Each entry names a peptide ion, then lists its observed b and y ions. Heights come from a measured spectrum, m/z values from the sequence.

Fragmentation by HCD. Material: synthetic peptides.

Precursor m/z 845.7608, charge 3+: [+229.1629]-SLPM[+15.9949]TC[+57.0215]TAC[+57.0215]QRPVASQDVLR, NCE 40
175.119 88 y(1)+
288.203 15 y(2)+
317.202 100 b(1)+
387.271 79 y(3)+
430.286 73 b(2)+
492.777 2 y(9)++
502.298 4 y(4)+
527.339 3 b(3)+
570.828 2 y(10)++
630.357 5 y(5)+
634.857 4 y(11)++
674.374 4 b(4)+
717.389 12 y(6)+
750.391 9 y(13)++
775.422 2 b(5)+
788.426 18 y(7)+
800.915 5 y(14)++
880.930 22 y(15)++
887.495 8 y(8)+
931.454 7 y(16)++
935.453 5 b(6)+
984.547 78 y(9)+
1036.500 3 b(7)+
1107.538 2 b(8)+

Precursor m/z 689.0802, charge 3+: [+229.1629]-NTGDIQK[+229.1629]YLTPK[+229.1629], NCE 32
344.213 16 b(1)+
376.276 26 y(1)+
445.261 11 b(2)+
473.328 89 y(2)+
574.376 37 y(3)+
604.394 16 y(6)++
608.359 58 b(7)++
617.309 68 b(4)+
668.424 16 y(7)++
687.460 26 y(4)+
689.890 47 b(8)++
724.966 100 y(8)++
730.393 11 b(5)+
746.432 63 b(9)++
796.956 63 b(10)++
810.990 21 y(10)++
850.524 21 y(5)+
858.452 11 b(6)+
861.514 21 y(11)++

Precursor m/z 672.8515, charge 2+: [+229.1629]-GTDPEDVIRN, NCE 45
133.061 2 y(1)+
287.192 9 b(1)+
289.162 4 y(2)+
388.239 10 b(2)+
402.246 2 y(3)+
501.314 21 y(4)+
503.266 100 b(3)+
600.319 6 b(4)+
606.825 1 b(9)++
616.341 8 y(5)+
842.437 24 y(7)+
844.389 36 b(6)+
943.457 4 b(7)+

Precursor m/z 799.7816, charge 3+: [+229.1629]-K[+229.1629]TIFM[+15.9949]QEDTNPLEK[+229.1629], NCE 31
294.218 2 b(1)++
344.742 4 b(2)++
358.231 31 y(4)++
376.276 28 y(1)+
401.284 14 b(3)++
415.253 4 y(5)++
474.818 15 b(4)++
505.318 30 y(2)+
548.335 12 b(5)++
587.428 4 b(1)+
612.365 12 b(6)++
618.402 14 y(3)+
676.886 21 b(7)++
688.476 2 b(2)+
715.455 100 y(4)+
734.400 40 b(8)++
784.923 18 b(9)++
801.560 4 b(3)+
829.498 19 y(5)+
841.945 50 b(10)++
890.471 3 b(11)++
930.546 18 y(6)+
947.013 3 b(12)++
948.628 5 b(4)+
1011.535 4 b(13)++
1045.573 13 y(7)+
1095.664 3 b(5)+
1174.615 6 y(8)+
1223.722 1 b(6)+
1302.674 2 y(9)+
1352.765 1 b(7)+
1467.792 2 b(8)+
1568.839 1 b(9)+
1682.882 3 b(10)+

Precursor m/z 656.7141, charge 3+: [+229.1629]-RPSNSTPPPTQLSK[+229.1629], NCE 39
232.158 2 y(2)++
285.682 1 b(3)++
342.703 5 b(4)++
376.276 24 y(1)+
386.219 13 b(5)++
386.271 15 b(1)+
436.743 36 b(6)++
451.779 13 y(6)++
463.308 58 y(2)+
485.269 37 b(7)++
500.305 100 y(7)++
533.796 36 b(8)++
548.832 50 y(8)++
576.392 48 y(3)+
582.322 6 b(9)++
632.846 8 b(10)++
684.399 3 b(4)+
696.875 10 b(11)++
704.450 24 y(4)+
753.417 5 b(12)++
771.431 7 b(5)+
805.498 28 y(5)+
872.479 39 b(6)+
902.551 69 y(6)+
999.604 39 y(7)+
1096.656 8 y(8)+
1264.685 3 b(10)+
1392.743 2 b(11)+